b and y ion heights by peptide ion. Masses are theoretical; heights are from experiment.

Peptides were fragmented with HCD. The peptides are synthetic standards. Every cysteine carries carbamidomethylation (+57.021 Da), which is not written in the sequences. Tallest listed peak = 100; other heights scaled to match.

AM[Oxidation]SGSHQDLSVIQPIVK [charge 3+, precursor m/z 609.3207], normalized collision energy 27
pic 147.113 / 9 <y1+>
pic 219.080 / 23 <b2+>
pic 246.181 / 10 <y2+>
pic 306.112 / 5 <b3+>
pic 349.234 / 8 <y6++>
pic 358.145 / 3 <b7++>
pic 398.768 / 2 <y7++>
pic 415.659 / 18 <b8++>
pic 442.284 / 2 <y8++>
pic 456.318 / 42 <y4+>
pic 472.201 / 11 <b9++>
pic 515.717 / 15 <b10++>
pic 565.251 / 7 <b11++>
pic 584.377 / 24 <y5+>
pic 621.793 / 3 <b12++>
pic 685.822 / 3 <b13++>
pic 688.898 / 3 <y12++>
pic 697.461 / 61 <y6+>
pic 760.925 / 12 <y14++>
pic 796.529 / 24 <y7+>
pic 804.441 / 100 <y15++>
pic 830.310 / 11 <b8+>
pic 877.959 / 3 <y16++>
pic 883.561 / 41 <y8+>
pic 943.394 / 7 <b9+>
pic 996.645 / 6 <y9+>
pic 1030.426 / 12 <b10+>
pic 1111.672 / 6 <y10+>
pic 1129.494 / 8 <b11+>
pic 1239.731 / 3 <y11+>

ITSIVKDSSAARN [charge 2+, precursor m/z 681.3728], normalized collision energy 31
pic 133.061 / 4 <y1+>
pic 215.139 / 20 <b2+>
pic 289.162 / 3 <y2+>
pic 302.171 / 21 <b3+>
pic 360.199 / 3 <y3+>
pic 415.255 / 24 <b4+>
pic 424.715 / 15 <y8++>
pic 431.236 / 4 <y4+>
pic 474.249 / 21 <y9++>
pic 514.324 / 12 <b5+>
pic 518.268 / 7 <y5+>
pic 530.791 / 16 <y10++>
pic 574.307 / 82 <y11++>
pic 605.300 / 44 <y6+>
pic 615.346 / 25 <b12++>
pic 624.831 / 81 <y12++>
pic 720.327 / 84 <y7+>
pic 757.445 / 13 <b7+>
pic 848.422 / 100 <y8+>
pic 947.490 / 81 <y9+>
pic 1060.575 / 8 <y10+>
pic 1073.584 / 3 <b11+>
pic 1147.607 / 26 <y11+>
pic 1248.654 / 4 <y12+>

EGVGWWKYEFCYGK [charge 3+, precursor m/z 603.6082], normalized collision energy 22
pic 187.071 / 5 <b2+>
pic 204.134 / 3 <y2+>
pic 264.118 / 1 <y4++>
pic 286.140 / 3 <b3+>
pic 337.652 / 7 <y5++>
pic 367.198 / 5 <y3+>
pic 402.173 / 2 <y6++>
pic 483.705 / 6 <y7++>
pic 527.228 / 11 <y4+>
pic 529.241 / 1 <b5+>
pic 547.752 / 14 <y8++>
pic 568.264 / 2 <b9++>
pic 640.792 / 100 <y9++>
pic 641.798 / 13 <b10++>
pic 674.297 / 34 <y5+>
pic 733.832 / 23 <y10++>
pic 762.342 / 63 <y11++>
pic 803.339 / 17 <y6+>
pic 803.345 / 17 <b12++>
pic 811.877 / 9 <y12++>
pic 840.387 / 5 <y13++>
pic 966.403 / 17 <y7+>
pic 1094.498 / 1 <y8+>

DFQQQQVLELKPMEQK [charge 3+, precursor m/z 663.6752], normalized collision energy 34
pic 147.113 / 26 <y1+>
pic 263.103 / 21 <b2+>
pic 275.171 / 14 <y2+>
pic 316.657 / 3 <y5++>
pic 380.705 / 2 <y6++>
pic 391.161 / 10 <b3+>
pic 404.214 / 7 <y3+>
pic 437.247 / 2 <y7++>
pic 501.768 / 3 <y8++>
pic 519.220 / 4 <b4+>
pic 535.254 / 5 <y4+>
pic 558.310 / 12 <y9++>
pic 607.844 / 4 <y10++>
pic 632.307 / 100 <y5+>
pic 671.874 / 3 <y11++>
pic 727.886 / 7 <b12++>
pic 735.903 / 4 <y12++>
pic 760.402 / 23 <y6+>
pic 799.932 / 5 <y13++>
pic 873.486 / 17 <y7+>
pic 1002.529 / 18 <y8+>
pic 1115.613 / 25 <y9+>
pic 1214.681 / 8 <y10+>
pic 1342.740 / 4 <y11+>

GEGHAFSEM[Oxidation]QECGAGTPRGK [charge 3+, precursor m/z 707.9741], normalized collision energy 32
pic 147.113 / 10 <y1+>
pic 187.071 / 10 <b2+>
pic 381.152 / 18 <b4+>
pic 452.189 / 18 <b5+>
pic 452.227 / 14 <y9++>
pic 457.288 / 52 <y4+>
pic 481.687 / 21 <b9++>
pic 516.748 / 12 <y10++>
pic 545.717 / 19 <b10++>
pic 558.336 / 15 <y5+>
pic 599.257 / 34 <b6+>
pic 610.238 / 22 <b11++>
pic 615.357 / 90 <y6+>
pic 654.295 / 11 <y12++>
pic 686.289 / 18 <b7+>
pic 686.394 / 28 <y7+>
pic 743.416 / 99 <y8+>
pic 762.333 / 10 <y14++>
pic 815.332 / 37 <b8+>
pic 835.867 / 14 <y15++>
pic 871.385 / 30 <y16++>
pic 903.447 / 100 <y9+>
pic 962.367 / 37 <b9+>
pic 1032.489 / 27 <y10+>
pic 1090.426 / 13 <b10+>
pic 1160.548 / 9 <y11+>

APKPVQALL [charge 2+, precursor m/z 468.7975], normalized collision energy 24
pic 132.102 / 20 <y1+>
pic 169.097 / 3 <b2+>
pic 245.186 / 21 <y2+>
pic 297.192 / 7 <b3+>
pic 311.190 / 12 <b6++>
pic 316.223 / 2 <y3+>
pic 346.708 / 70 <b7++>
pic 394.245 / 4 <b4+>
pic 403.250 / 38 <b8++>
pic 433.279 / 11 <y8++>
pic 444.282 / 2 <y4+>
pic 493.313 / 4 <b5+>
pic 621.372 / 17 <b6+>
pic 640.403 / 4 <y6+>
pic 692.409 / 100 <b7+>
pic 768.498 / 5 <y7+>
pic 805.493 / 35 <b8+>
pic 865.551 / 2 <y8+>